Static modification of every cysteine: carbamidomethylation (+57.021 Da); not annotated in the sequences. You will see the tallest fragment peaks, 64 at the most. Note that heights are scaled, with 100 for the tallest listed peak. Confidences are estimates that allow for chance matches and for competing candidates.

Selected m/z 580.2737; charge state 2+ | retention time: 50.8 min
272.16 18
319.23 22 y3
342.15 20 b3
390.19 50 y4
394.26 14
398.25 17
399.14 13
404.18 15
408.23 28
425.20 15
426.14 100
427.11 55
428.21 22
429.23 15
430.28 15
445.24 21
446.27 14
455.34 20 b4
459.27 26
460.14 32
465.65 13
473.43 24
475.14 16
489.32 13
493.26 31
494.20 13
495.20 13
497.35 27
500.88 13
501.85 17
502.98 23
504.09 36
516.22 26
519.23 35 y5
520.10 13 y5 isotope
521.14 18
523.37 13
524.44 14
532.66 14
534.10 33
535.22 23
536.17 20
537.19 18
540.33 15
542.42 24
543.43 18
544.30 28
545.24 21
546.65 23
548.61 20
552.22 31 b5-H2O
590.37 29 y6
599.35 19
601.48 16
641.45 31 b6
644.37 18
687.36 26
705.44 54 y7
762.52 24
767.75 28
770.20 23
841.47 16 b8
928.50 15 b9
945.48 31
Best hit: [Gln->pyro-Glu]-QMVLDAEASGR (0.99)
Modified residues: cyclisation to pyroglutamate on the N-terminus
Chemical formula: C47H78N14O18S
Theoretical neutral mass: 1158.5339 Da
Error: -0.9 ppm
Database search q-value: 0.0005
Neutral mass: 1158.533 Da
Order not shown by the fragments: Q1-V3, G10-R11

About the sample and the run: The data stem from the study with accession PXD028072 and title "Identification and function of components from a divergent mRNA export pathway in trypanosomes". The specimen is from Trypanosoma cruzi Dm28c. Sample details: strain: Dm28c; treatment: pull-down bait TceIF4AIII. The protein sample was treated with trypsin for digestion. What were the spectra measured on? LTQ Orbitrap XL ETD. Fragment tolerance: 0.5 m/z.